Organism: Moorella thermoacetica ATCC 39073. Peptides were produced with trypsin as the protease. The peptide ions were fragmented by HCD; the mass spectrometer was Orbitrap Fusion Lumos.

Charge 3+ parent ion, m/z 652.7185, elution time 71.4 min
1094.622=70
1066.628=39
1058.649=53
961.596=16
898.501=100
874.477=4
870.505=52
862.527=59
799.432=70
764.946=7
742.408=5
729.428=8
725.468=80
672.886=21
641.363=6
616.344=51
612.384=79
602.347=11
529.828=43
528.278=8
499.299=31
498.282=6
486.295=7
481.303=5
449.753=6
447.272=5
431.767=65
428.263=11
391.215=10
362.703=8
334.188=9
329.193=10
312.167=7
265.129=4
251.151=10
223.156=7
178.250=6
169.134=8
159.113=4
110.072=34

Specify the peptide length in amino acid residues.
Number of residues: 18.

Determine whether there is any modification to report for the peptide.
No modifications to list.

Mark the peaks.
329.193 = y3, 428.263 = y4, 499.299 = y5, 612.384 = y6, 725.468 = y7, 862.527 = y8, 431.767 = y8^2, 961.596 = y9, 481.303 = y9^2, 1058.649 = y10, 529.828 = y10^2, 528.278 = b4, 641.363 = b5, 742.408 = b6, 799.432 = b7, 898.501 = b8, 449.753 = b8^2, 498.282 = b9^2, 1094.622 = b10, 616.344 = b11^2, 672.886 = b12^2, 729.428 = b13^2, 764.946 = b14^2, 312.167 = y3-NH3, 362.703 = b6-H2O^2, 391.215 = b7-H2O^2, 870.505 = a8, 1066.628 = a10, 223.156 = HL-CO internal, 251.151 = HL internal, 334.188 = PVH internal, 447.272 = PVHL internal, 110.072 = H immonium

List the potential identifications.
RLEELTGVPVHLIAVGPR
Posterior probability: 99%

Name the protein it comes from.
Adenylosuccinate synthetase (purA, Q2RG43), residues 399 to 416; the same sequence is also encoded elsewhere (other genes: 1).

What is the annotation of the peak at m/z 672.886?
m/z 672.886 is identified as b12^2, representing the first 12 residues (RLEELTGVPVHL), charge 2+.